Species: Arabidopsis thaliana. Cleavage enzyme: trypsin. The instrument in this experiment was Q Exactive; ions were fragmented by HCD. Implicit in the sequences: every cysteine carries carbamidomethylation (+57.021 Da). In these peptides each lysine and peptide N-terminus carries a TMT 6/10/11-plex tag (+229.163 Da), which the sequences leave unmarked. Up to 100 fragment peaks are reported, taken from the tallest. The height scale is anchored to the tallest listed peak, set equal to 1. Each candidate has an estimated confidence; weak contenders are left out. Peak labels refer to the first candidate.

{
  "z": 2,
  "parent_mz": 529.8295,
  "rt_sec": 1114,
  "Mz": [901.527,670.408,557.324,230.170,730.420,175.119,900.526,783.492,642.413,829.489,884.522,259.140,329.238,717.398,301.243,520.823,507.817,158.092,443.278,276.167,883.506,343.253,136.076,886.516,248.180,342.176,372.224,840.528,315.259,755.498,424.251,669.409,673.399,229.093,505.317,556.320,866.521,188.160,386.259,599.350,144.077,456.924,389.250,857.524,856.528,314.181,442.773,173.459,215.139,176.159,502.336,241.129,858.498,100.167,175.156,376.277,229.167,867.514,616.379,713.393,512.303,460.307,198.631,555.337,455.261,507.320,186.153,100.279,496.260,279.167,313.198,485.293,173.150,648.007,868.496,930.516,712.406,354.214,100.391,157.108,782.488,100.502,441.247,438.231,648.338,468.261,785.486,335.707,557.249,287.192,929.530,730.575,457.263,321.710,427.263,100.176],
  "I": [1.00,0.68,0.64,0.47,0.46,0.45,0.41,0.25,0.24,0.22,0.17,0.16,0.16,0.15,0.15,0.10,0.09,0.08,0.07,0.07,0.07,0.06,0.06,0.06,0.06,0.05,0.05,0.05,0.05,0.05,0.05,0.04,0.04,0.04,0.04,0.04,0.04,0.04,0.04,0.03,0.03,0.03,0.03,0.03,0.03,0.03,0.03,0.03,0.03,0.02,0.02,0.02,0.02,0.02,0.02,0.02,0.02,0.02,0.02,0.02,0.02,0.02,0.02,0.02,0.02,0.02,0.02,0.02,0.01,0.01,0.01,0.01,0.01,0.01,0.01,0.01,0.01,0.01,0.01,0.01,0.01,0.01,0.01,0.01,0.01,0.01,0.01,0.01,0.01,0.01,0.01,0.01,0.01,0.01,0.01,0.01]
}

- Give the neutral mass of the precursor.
  1057.644 Da, from (m/z − 1.00728) × 2.

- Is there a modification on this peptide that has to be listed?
  None to report.

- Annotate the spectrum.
  175.119,y1
276.167,y2
389.250,y3
502.336,y4
616.379,y5
673.399,y6
730.420,y7
329.238,b1
386.259,b2
443.278,b3
557.324,b4
670.408,b5
783.492,b6
157.108,y1-H2O
158.092,y1-NH3
259.140,y2-NH3
372.224,y3-NH3
599.350,y5-NH3
712.406,y7-H2O
713.393,y7-NH3
866.521,b7-H2O
867.514,b7-NH3
301.243,a1
642.413,a5
755.498,a6
520.823,p-H2O²⁺
215.139,IT internal
229.093,GGN internal
342.176,GGNI internal
230.170,intact tag

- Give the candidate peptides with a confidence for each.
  {"VGGNIITR": "99%"}